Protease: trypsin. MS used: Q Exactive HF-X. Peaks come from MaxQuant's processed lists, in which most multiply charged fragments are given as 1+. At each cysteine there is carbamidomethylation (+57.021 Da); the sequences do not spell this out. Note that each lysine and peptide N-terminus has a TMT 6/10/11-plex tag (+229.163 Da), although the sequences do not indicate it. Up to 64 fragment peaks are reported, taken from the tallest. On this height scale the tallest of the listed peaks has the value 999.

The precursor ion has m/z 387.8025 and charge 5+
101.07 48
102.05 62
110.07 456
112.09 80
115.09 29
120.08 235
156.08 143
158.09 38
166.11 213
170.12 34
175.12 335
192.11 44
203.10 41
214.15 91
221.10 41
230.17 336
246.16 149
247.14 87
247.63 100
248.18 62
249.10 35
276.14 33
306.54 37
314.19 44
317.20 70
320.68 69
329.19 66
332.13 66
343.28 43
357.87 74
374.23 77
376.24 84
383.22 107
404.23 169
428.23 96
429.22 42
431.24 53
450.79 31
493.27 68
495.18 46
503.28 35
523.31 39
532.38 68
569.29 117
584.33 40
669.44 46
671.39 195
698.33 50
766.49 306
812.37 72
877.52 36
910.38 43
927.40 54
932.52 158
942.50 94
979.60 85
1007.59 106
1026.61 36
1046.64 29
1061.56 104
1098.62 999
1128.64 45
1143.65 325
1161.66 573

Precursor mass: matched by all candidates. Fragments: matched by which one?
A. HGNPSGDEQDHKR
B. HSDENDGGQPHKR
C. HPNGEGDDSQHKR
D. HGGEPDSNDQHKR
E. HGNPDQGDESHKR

Option B.

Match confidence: very high, 98%
Fragment matches:
y1 +R: 175.12
y2 +K: 532.38
y3 +H: 669.44
y4 +P: 766.49
b3 +HSD: 569.29
b4 +E: 698.33
b5 +N: 812.37
b6 +D: 927.40
y1-NH3: 158.09
y5-NH3: 877.52
b3-H2O(2+): 276.14
b6-NH3: 910.38
imm(Q): 101.07
imm(E): 102.05
imm(H): 110.07
imm(R-NH3): 112.09
tag ion: 230.17